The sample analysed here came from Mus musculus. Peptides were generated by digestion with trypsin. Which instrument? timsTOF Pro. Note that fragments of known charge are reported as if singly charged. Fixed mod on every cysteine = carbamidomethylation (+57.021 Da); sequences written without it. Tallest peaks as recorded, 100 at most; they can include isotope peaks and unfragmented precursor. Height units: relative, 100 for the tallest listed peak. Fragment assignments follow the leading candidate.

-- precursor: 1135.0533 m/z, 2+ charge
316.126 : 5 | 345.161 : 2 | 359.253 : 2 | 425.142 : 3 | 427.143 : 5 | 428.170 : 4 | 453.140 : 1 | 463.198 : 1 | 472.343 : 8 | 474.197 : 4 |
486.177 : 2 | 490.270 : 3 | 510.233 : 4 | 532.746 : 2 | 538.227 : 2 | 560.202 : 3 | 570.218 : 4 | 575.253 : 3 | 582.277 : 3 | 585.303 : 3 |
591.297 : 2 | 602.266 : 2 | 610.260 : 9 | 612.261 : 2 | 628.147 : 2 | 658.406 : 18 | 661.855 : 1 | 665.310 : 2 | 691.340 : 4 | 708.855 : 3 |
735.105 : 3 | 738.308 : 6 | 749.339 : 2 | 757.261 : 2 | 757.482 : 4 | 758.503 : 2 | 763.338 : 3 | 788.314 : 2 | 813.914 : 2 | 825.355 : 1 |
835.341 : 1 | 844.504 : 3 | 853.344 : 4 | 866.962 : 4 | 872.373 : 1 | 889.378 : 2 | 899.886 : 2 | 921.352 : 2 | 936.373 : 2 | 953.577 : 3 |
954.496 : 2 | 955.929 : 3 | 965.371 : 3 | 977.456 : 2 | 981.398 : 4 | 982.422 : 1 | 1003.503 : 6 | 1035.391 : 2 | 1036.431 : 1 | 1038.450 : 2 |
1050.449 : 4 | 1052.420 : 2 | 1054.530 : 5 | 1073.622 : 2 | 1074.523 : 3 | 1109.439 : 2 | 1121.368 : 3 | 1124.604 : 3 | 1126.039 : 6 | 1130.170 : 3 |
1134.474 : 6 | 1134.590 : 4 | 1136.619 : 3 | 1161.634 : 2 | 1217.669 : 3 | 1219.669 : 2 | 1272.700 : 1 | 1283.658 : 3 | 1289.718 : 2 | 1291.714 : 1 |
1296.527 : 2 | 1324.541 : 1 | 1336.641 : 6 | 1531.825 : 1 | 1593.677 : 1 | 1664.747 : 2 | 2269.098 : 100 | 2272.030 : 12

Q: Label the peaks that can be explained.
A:
* 472.343 = y(4)
* 658.406 = y(6)
* 757.482 = y(7)
* 844.504 = y(8)
* 1073.622 = y(10)
* 1217.669 = y(12)
* 1531.825 = y(15)
* 425.142 = b(3)
* 538.227 = b(4)
* 738.308 = b(6)
* 981.398 = b(8)
* 1052.420 = b(9)
* 1109.439 = b(10)
* 1324.541 = b(12)
* 1035.391 = b(9)-NH3
* 1593.677 = b(15)-H2O
* 510.233 = a(4)
* 1126.039 = parent-H2O++

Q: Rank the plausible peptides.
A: YTCLAENEAGSQTSVGELIVK
Confidence: 99%

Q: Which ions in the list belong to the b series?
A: b3, b4, b6, b8, b9, b10 and b12.

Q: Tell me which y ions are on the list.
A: y4, y6, y7, y8, y10, y12 and y15.